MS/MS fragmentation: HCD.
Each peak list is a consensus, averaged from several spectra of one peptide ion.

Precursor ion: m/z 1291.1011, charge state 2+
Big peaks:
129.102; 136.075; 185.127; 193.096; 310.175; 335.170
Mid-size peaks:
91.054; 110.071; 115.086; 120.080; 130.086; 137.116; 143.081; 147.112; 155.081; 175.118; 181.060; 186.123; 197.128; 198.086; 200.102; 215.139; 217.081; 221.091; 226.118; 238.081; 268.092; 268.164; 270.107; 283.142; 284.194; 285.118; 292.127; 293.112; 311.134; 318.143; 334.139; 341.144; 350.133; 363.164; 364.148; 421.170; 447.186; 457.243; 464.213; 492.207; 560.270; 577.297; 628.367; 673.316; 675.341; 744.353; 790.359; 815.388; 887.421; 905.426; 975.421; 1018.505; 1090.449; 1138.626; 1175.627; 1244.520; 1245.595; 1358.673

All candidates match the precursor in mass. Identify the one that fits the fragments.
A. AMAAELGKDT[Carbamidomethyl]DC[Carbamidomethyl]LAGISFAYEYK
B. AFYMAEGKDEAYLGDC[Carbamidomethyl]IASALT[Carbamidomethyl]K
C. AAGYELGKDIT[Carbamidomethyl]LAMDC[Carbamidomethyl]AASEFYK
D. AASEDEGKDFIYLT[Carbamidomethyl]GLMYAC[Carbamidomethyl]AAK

C fits best. How many b and y ions match? 5 for A, 1 for B, 13 for C and 2 for D.

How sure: secure, 99%
Assignments:
y1+ 147.112
y2+ 310.175
y3+ 457.243
y5+ 673.316
y6+ 744.353
y7+ 815.388
y8+ 975.421
y9+ 1090.449
b2+ 143.081
b3+ 200.102
b4+ 363.164
b5+ 492.207
b9+ 905.426
y1-H2O+ 129.102
y1-NH3+ 130.086
b9-H2O+ 887.421
a2+ 115.086
a4+ 335.170
a5+ 464.213
int AGY 292.127
int GYE 350.133
int SEF 364.148
int AGYE 421.170
imm F 120.080
imm Y 136.075